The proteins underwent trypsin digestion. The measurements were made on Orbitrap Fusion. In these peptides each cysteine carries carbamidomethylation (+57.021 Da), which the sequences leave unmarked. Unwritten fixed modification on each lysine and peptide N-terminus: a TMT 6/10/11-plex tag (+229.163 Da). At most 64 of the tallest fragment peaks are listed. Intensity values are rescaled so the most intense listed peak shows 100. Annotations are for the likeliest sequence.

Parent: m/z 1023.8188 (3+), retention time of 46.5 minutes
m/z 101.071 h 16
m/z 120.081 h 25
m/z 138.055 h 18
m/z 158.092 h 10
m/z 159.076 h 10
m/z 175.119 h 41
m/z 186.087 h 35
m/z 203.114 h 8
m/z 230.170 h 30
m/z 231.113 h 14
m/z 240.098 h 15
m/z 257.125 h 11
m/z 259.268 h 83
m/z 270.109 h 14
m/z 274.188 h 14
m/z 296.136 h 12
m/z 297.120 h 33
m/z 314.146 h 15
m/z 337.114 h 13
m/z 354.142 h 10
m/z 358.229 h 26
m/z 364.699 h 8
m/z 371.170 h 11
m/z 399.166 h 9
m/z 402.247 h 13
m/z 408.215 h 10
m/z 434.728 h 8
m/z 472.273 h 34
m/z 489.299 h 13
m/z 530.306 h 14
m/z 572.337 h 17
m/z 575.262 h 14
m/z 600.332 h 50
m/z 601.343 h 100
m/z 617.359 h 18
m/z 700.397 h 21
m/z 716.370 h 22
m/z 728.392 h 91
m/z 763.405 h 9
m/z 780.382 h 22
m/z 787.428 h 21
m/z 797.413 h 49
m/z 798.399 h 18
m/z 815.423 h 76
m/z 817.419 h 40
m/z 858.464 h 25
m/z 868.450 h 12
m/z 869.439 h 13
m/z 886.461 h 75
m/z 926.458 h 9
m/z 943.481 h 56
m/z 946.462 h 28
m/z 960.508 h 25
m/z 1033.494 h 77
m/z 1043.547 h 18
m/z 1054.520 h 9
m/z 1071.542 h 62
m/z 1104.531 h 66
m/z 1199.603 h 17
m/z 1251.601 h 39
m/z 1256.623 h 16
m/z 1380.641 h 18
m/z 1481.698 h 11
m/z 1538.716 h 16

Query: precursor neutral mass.
The value is 3068.435 Da, the product of (m/z − 1.00728) and 3.

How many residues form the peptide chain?
A total of 26 residues.

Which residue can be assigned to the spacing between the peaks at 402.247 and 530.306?
Spacing 128.059 -> glutamine (Q), residue mass 128.059.

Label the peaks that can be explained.
y1 175.119, y2 274.188, y3 402.247, y4 530.306, y5 601.343, y6 716.370, y7 817.419, y8 946.462, y9 1033.494, y10 1104.531, y11 1251.601, y12 1380.641, y13 1481.698, y14 1538.716, b1 358.229, b2 472.273, b3 600.332, b4 728.392, b5 815.423, b6 886.461, b7 943.481, b8 1071.542, b9 1199.603, b10 1256.623, y1-NH3 158.092, b5-H2O 797.413, b5-NH3 798.399, b6-H2O 868.450, b6-NH3 869.439, b7-NH3 926.458, b8-NH3 1054.520, a3 572.337, a4 700.397, a5 787.428, a6 858.464, a8 1043.547, int SA 159.076, int GQ 186.087, int QQ 257.125, int GQQ 314.146, int NQQ 371.170, immonium Q 101.071, immonium F 120.081, whole tag 230.170

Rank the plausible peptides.
QNQQSAGQQGQFGTEFASETDAQQVR - 99%

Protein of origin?
Small, acid-soluble spore protein gamma-type (sspE, P07784), residues 45 to 70.